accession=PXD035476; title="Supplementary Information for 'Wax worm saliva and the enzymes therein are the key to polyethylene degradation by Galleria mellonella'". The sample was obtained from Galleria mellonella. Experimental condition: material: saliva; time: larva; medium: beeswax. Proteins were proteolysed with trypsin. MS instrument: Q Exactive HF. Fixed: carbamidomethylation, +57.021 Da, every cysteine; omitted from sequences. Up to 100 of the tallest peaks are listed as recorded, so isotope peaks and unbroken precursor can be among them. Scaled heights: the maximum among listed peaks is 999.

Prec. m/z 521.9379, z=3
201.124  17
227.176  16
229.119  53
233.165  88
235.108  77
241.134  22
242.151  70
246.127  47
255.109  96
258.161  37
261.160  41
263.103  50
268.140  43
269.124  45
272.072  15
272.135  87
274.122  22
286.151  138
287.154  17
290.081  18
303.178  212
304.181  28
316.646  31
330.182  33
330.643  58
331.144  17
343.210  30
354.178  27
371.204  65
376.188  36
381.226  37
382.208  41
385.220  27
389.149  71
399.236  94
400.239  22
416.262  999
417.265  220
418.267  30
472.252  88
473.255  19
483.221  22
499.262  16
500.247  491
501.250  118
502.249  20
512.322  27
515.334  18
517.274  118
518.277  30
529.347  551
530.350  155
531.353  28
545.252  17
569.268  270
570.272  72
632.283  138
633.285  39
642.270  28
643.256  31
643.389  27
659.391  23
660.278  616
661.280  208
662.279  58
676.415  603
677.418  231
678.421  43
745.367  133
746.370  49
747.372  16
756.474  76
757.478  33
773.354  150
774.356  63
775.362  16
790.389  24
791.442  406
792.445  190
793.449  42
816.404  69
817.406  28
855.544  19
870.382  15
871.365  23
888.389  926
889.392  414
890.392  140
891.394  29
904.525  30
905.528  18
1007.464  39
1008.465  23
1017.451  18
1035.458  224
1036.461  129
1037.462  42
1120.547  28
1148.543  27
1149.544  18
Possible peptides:
1. DRVECLDFILQR - 0.99
Molecular formula: C67H110N20O21S | Calculated monoisotopic mass: 1562.7875 Da | Share of listed intensity explained: 86% | Backbone bonds with an ion: 9 of 11 | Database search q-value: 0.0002 | Source protein: Transferrin (LOC113509694, Q6UQ29) | Residues: 55-66 | Protein's organism: Galleria mellonella
Ions assigned: 201.124 [int. VE-CO], 227.176 [int. IL], 229.119 [int. VE], 233.165 [int. FI-CO], 235.108 [int. DF-CO], 242.151 [int. LQ], 246.127 [int. CL-CO], 255.109 [b2-NH3], 261.160 [int. FI], 263.103 [int. DF], 272.072 [int. EC-H2O], 272.135 [b2], 274.122 [int. CL], 286.151 [y2-NH3], 287.154 [y2-NH3 M+1], 290.081 [int. EC], 303.178 [y2], 304.181 [y2 M+1], 330.643 [b5 2+], 331.144 [b5 2+ M+1], 343.210 [a3], 354.178 [b3-NH3], 371.204 [b3], 376.188 [int. LDF], 385.220 [int. RVE], 389.149 [int. VEC], 399.236 [y3-NH3], 400.239 [y3-NH3 M+1], 416.262 [y3], 417.265 [y3 M+1], 418.267 [y3 M+2], 472.252 [a4], 473.255 [a4 M+1], 483.221 [b4-NH3], 500.247 [b4], 501.250 [b4 M+1], 502.249 [b4 M+2], 512.322 [y4-NH3], 529.347 [y4], 530.350 [y4 M+1], 531.353 [y4 M+2], 545.252 [int. RVEC], 632.283 [a5], 633.285 [a5 M+1], 642.270 [b5-H2O], 643.256 [b5-NH3], 659.391 [y5-NH3], 660.278 [b5], 661.280 [b5 M+1], 662.279 [b5 M+2], 676.415 [y5], 677.418 [y5 M+1], 678.421 [y5 M+2], 791.442 [y6], 792.445 [y6 M+1], 793.449 [y6 M+2], 870.382 [b7-H2O], 871.365 [b7-NH3], 888.389 [b7], 889.392 [b7 M+1], 890.392 [b7 M+2], 891.394 [b7 M+3], 904.525 [y7], 905.528 [y7 M+1], 1007.464 [a8], 1008.465 [a8 M+1], 1017.451 [b8-H2O], 1035.458 [b8], 1036.461 [b8 M+1], 1037.462 [b8 M+2], 1120.547 [a9], 1148.543 [b9], 1149.544 [b9 M+1]